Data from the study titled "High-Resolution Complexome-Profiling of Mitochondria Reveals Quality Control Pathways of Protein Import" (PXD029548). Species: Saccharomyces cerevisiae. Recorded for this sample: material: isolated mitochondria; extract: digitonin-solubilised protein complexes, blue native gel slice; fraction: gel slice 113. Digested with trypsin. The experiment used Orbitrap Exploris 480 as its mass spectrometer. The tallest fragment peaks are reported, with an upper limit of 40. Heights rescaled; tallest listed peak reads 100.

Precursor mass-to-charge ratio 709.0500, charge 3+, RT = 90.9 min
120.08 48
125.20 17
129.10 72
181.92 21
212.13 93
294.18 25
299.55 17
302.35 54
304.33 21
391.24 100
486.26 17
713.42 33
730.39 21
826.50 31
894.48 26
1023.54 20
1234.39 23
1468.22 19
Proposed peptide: KDKIDLLFEENNFKPFK - highly likely, 90%
Modified residues: none; Formula: C100H153N23O28; Calculated mass: 2124.1255 Da; Mass error: +1.2 ppm; Intensity explained: 54%; Bonds covered: 6 of 16; From protein: Rotenone-insensitive NADH-ubiquinone oxidoreductase, mitochondrial (NDI1, P32340); Protein positions: 424-440; Taxon: Saccharomyces cerevisiae; Measured neutral mass: 2124.128 Da
What each peak is:
m/z 120.08: immonium F
m/z 129.10: y1-H2O
m/z 294.18: y2
m/z 391.24: y3
m/z 713.42: b6
m/z 826.50: b7
m/z 894.48: y7
m/z 1023.54: y8